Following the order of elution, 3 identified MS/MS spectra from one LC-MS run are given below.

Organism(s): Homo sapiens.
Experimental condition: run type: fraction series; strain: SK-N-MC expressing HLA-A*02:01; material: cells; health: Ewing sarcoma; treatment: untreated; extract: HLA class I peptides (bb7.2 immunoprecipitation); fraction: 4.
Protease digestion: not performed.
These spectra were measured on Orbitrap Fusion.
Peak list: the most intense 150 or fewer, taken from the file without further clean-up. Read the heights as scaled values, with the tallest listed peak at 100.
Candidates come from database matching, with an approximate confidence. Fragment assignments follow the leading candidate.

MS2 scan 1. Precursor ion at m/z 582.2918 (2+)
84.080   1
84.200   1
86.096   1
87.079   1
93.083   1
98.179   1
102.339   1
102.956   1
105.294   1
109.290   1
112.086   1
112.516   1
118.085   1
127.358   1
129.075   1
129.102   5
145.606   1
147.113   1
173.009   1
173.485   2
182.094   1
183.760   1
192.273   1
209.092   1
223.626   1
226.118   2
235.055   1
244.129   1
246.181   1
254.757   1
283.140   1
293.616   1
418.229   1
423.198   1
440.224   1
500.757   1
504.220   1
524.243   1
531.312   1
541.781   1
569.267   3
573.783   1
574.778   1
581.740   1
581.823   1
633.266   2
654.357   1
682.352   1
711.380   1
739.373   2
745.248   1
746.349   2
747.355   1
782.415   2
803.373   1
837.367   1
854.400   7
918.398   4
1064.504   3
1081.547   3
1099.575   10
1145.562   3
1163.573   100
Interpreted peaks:
imm. K-NH3: 84.08
imm. L/I: 86.10
imm. R-NH3: 112.09
y1: 118.09
y2: 246.18
y4: 418.23
b4-CH4SO: 440.22
b4: 504.22
y5: 531.31
b5-CH4SO: 569.27
parent-NH3²⁺: 573.78
b5: 633.27
b6-CH4SO: 682.35
b7-CH4SO: 739.37
b6: 746.35
b6 13C: 747.36
b7: 803.37
b8-CH4SO: 854.40
b8: 918.40
parent: 1163.57
Peptide candidates:
- RM(ox)AEEIGDKV | 90%
Chemical formula: C47H82N14O18S
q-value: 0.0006
From protein: Transcriptional regulator ATRX (ATRX, P46100)
Species: Homo sapiens
Measured neutral mass: 1162.569 Da

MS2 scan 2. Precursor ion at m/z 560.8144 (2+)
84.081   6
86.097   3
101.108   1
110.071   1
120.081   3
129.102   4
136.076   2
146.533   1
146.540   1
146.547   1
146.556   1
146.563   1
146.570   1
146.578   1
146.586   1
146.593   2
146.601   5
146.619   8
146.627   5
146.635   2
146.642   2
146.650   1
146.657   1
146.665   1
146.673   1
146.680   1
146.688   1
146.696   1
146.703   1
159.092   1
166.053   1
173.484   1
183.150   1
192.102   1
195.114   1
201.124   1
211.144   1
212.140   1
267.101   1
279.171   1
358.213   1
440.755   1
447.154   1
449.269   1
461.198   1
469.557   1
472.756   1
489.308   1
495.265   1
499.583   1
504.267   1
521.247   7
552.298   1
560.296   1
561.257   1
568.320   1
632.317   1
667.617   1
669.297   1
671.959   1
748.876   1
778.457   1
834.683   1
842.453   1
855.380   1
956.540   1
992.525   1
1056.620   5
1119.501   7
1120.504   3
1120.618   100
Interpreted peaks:
imm. K-NH3: 84.08
imm. L/I: 86.10
a1: 101.11
imm. F: 120.08
b2-CH4SO: 212.14
y2: 279.17
y4: 489.31
b8²⁺: 495.27
parent-NH3²⁺: 552.30
b5-CH4SO: 568.32
b5: 632.32
b7-CH4SO: 778.46
b7: 842.45
y8: 992.53
parent: 1120.62
Peptide candidates:
- KM(ox)NNKPLFL | 90%
Chemical formula: C51H85N13O13S
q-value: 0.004
From protein: Tensin-1 (TNS1, Q9HBL0)
Species: Homo sapiens
Measured neutral mass: 1119.614 Da

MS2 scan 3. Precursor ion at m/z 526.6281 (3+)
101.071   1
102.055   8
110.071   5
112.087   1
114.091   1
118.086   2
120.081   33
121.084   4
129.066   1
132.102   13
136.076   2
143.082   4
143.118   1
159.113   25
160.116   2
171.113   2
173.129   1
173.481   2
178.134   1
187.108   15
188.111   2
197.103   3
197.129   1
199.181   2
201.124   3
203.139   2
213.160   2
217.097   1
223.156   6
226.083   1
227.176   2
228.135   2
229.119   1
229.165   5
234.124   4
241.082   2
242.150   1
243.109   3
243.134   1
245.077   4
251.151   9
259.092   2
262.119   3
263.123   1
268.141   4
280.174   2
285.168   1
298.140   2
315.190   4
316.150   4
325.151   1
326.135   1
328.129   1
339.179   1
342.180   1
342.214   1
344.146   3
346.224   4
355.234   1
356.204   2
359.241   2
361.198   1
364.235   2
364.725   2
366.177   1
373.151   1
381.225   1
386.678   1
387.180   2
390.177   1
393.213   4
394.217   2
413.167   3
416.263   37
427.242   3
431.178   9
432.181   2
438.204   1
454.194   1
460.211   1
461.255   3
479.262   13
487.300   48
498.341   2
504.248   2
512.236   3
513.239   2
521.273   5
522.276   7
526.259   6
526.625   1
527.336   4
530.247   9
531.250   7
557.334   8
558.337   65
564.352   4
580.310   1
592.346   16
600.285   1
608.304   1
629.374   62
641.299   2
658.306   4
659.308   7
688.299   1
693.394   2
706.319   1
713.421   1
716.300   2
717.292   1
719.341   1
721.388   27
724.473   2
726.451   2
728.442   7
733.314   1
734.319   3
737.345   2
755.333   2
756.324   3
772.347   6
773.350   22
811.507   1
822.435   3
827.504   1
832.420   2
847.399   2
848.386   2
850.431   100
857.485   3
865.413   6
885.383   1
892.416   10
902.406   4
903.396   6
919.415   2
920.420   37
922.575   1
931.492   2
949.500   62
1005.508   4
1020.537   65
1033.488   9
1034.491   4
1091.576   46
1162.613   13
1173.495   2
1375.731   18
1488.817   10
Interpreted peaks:
int AG-CO: 101.07
imm. E: 102.06
imm. H: 110.07
imm. R-NH3: 112.09
int AG: 129.07
int AA: 143.08
int VA-CO: 143.12
int VA: 171.11
int LL-CO: 199.18
int LD-CO: 201.12
y2: 203.14
a2: 223.16
int LL: 227.18
int LD: 229.12
int EE-H2O: 241.08
int VAA: 242.15
int LE: 243.13
b2: 251.15
int EE: 259.09
int AGR: 285.17
y7²⁺: 315.19
y3-NH3: 342.21
b3-H2O: 346.22
int AAGR: 356.20
y3: 359.24
b6²⁺: 361.20
b3: 364.24
y8²⁺: 364.73
y4: 416.26
b4-H2O: 461.26
b4: 479.26
y5: 487.30
parent³⁺: 526.63
y6: 558.34
a5: 564.35
b5: 592.35
y7: 629.37
a6: 693.39
b6: 721.39
y8: 728.44
a7: 822.44
b7-H2O: 832.42
b7: 850.43
y9: 857.49
b8-H2O: 931.49
b8: 949.50
b9: 1020.54
b10: 1091.58
b11: 1162.61
b13: 1375.73
b14: 1488.82
Peptide candidates:
- HLLDLEEVAAAGRLA | 99%
Chemical formula: C69H116N20O22
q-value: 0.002
From protein: Paired mesoderm homeobox protein 2 (PRRX2, Q99811)
Species: Homo sapiens
Measured neutral mass: 1576.862 Da
Likely also present: SVEDVQNFL, charge 2, m/z 525.76; its peaks: y1 132.10, b2 187.11, b3 316.15, y3 393.21, b4 431.18, y4 521.27, b5 530.25, b6 658.31, b7 772.35, b8 919.42